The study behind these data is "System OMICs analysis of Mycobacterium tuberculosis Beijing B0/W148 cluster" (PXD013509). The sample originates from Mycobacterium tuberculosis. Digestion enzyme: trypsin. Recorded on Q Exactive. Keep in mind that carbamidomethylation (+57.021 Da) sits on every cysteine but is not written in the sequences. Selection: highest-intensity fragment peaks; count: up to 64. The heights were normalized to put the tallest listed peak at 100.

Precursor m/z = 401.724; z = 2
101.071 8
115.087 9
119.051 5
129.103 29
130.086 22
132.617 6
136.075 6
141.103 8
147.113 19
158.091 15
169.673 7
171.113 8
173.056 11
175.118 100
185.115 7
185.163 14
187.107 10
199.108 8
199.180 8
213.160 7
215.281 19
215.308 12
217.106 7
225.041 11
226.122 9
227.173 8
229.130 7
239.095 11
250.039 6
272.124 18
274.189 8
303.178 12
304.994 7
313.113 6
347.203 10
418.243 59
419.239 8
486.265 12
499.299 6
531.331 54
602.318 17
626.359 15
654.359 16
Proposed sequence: GDVIATAR
Reliability: 99%
Competing matches: -
Calculated mass: 801.4345 Da
Bond coverage: 5 of 7
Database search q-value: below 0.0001
Measured neutral mass: 801.433 Da
Order not shown by the fragments: G1-D2, T6-A7
Ion assignments:
* 175.118 = y1
* 418.243 = y4
* 531.331 = y5
* 272.124 = b3
* 158.091 = y1-NH3
* 185.163 = VI-CO internal
* 173.056 = b2
* 347.203 = y3
* 213.160 = VI internal
* 229.130 = y2-NH3